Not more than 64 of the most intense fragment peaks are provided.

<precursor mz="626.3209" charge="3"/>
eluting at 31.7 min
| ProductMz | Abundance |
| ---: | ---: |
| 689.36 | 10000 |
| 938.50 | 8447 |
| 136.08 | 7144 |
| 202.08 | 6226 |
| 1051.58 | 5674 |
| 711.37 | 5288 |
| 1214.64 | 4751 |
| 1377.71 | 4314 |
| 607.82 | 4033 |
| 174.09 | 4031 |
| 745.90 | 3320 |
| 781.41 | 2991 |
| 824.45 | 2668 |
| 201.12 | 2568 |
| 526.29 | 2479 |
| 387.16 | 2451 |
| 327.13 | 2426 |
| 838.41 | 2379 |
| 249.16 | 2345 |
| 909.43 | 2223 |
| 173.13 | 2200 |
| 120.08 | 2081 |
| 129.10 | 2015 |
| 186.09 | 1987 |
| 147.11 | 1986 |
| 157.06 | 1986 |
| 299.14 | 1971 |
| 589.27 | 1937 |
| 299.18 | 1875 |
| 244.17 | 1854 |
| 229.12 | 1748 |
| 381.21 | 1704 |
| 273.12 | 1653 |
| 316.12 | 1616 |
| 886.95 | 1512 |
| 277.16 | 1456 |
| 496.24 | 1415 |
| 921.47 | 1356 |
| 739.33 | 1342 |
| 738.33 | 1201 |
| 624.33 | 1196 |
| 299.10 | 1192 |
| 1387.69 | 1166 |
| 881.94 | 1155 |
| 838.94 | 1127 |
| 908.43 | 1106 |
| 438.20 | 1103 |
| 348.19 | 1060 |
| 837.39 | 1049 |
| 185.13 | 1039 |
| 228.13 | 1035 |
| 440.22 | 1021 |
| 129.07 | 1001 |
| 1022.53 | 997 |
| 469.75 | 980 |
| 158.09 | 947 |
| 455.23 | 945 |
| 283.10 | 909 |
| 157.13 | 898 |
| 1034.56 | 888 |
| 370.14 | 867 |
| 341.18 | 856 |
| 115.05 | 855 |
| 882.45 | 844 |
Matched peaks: 147.11 -> y1 +K | 381.21 -> y3 +SF | 496.24 -> y4 +D | 624.33 -> y5 +K | 711.37 -> y6 +S | 824.45 -> y7 +L | 938.50 -> y8 +N | 469.75 -> y8²⁺ | 1051.58 -> y9 +I | 526.29 -> y9²⁺ | 1214.64 -> y10 +Y | 607.82 -> y10²⁺ | 1377.71 -> y11 +Y | 689.36 -> y11²⁺ | 745.90 -> y12²⁺ +I | 781.41 -> y13²⁺ +A | 202.08 -> b2 +NS | 316.12 -> b3 +N | 387.16 -> b4 +A | 129.10 -> y1-H2O | 277.16 -> y2-NH3 | 921.47 -> y8-NH3 | 1034.56 -> y9-NH3 | 299.10 -> b3-NH3 | 370.14 -> b4-NH3 | 174.09 -> a2 | 157.13 -> int. AI-CO | 158.09 -> int. NA-CO | 173.13 -> int. LS-CO | 185.13 -> int. AI | 186.09 -> int. NA | 201.12 -> int. LS | 228.13 -> int. IN | 273.12 -> int. SNA | 299.14 -> int. YY-CO | 327.13 -> int. YY | 348.19 -> int. AIY | 440.22 -> int. IYY | 120.08 -> F immonium | 136.08 -> Y immonium
Match: NSNAIYYINLSKDSFK - 0.99
Modified residues: none; Precursor mass error: +2.2 ppm; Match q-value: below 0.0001

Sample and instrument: The study covers Cellulophaga lytica and Pseudosulfitobacter pseudonitzschiae. Conditions of this sample: material: cells from agar colonies; medium: RMAR agar (1.2% agar). Cleavage enzyme: trypsin. Instrument: Orbitrap Exploris 480, HCD.